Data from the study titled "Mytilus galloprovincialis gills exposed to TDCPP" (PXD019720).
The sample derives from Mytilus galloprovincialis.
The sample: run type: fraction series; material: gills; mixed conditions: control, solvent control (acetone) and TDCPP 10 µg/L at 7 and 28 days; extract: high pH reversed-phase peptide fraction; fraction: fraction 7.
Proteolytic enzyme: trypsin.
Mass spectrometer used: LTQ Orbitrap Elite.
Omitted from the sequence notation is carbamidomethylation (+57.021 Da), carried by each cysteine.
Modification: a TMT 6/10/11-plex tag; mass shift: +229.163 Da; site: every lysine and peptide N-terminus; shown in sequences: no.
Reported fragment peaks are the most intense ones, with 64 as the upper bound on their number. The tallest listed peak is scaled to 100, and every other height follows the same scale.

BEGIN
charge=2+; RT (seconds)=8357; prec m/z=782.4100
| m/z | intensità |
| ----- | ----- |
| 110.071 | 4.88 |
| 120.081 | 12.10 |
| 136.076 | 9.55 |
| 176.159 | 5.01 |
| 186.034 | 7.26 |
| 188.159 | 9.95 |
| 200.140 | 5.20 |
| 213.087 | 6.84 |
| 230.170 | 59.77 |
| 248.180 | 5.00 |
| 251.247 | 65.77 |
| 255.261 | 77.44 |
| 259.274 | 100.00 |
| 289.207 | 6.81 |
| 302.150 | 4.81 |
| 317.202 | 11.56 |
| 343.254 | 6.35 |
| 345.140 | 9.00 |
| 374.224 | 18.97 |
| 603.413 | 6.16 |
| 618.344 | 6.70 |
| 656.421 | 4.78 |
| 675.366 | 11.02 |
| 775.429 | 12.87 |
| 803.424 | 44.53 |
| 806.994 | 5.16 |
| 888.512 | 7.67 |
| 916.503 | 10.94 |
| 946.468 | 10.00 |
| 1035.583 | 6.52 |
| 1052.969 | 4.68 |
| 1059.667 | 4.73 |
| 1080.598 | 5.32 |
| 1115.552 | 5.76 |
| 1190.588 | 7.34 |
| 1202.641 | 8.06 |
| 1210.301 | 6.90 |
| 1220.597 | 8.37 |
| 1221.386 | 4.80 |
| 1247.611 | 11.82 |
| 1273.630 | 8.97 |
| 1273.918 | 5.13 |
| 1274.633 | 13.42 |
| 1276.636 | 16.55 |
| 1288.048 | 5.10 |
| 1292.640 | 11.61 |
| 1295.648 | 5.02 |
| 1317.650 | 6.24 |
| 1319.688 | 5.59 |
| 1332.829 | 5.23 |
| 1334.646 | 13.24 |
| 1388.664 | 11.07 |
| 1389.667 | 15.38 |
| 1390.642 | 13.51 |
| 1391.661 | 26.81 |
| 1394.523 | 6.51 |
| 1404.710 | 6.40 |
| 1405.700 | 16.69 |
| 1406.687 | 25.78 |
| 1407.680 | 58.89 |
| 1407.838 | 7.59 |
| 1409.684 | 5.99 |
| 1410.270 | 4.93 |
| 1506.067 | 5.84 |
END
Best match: SGPFGQLFRPDN - weak / SGPFGQIFRPDN - weak
Mass alone cannot separate the I and L versions.
Observed mass: 1562.805 Da
Peak identities (top candidate):
imm F: 120.081
whole tag: 230.170
a1: 289.207
b1: 317.202
y3: 345.140
b2: 374.224
b4: 618.344
b5: 675.366
a6: 775.429
b6: 803.424
a7: 888.512
b7: 916.503
y8: 946.468
y10: 1190.588
b9-NH3: 1202.641
y11: 1247.611